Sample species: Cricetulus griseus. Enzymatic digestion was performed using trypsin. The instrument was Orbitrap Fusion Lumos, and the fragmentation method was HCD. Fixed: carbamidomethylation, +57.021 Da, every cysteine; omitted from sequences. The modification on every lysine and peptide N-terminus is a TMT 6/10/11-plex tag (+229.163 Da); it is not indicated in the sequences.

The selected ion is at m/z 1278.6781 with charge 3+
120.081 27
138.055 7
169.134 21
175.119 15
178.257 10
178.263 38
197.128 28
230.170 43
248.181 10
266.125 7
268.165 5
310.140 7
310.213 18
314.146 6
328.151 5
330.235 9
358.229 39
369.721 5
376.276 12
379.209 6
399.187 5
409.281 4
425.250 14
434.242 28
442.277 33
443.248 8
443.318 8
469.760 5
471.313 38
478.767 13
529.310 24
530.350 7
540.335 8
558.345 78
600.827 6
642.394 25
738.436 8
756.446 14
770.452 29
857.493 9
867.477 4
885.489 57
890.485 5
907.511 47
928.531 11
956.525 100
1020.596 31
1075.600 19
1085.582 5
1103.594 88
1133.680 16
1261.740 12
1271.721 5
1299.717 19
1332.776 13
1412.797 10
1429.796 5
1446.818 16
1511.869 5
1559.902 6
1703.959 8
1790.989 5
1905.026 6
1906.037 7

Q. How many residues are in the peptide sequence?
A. Residues: 34.

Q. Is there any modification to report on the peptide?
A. No, none to report.

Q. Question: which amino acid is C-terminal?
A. Arginine, written R.

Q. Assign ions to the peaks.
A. 956.525 b7+, 1103.594 b8+, 558.345 b3+, 885.489 b6+, 907.511 y8+, 230.170 cleaved tag, 358.229 b1+, 471.313 b2+, 442.277 y4+, 1020.596 y9+, 770.452 y7+, 197.128 int(PV), 120.081 imm. F, 642.394 y6+, 529.310 y5+, 169.134 int(PV-CO), 1075.600 a8+, 1299.717 b10+, 310.213 int(PVL), 1133.680 y10+, 1446.818 y13+, 175.119 y1+, 425.250 y4-NH3+, 756.446 b5+, 1332.776 y12+, 1261.740 y11+, 928.531 a7+, 1412.797 b11+, 857.493 a6+, 330.235 a1+, 738.436 b5-H2O+, 443.318 a2+, 1703.959 y16+, 540.335 b3-H2O+, 530.350 a3+, 1906.037 y18+ isotope, 266.125 int(HQ), 310.140 int(PTE-H2O), 379.209 int(IHQ), 314.146 int(NAQ), 1559.902 y14+, 1905.026 y18+, 1429.796 y13-NH3+, 1085.582 b8-H2O+, 1511.869 b12+, 399.187 int(PTEA), 328.151 int(PTE), 1271.721 a10+, 1790.989 y17+, 268.165 int(PGL), 890.485 y8-NH3+, 867.477 b6-H2O+, 409.281 int(PVLV)

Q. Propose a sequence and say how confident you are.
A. QLSPTEAFPVLVGDMDNSGSLNAQIIHQLSPGLR
Posterior probability: 0.99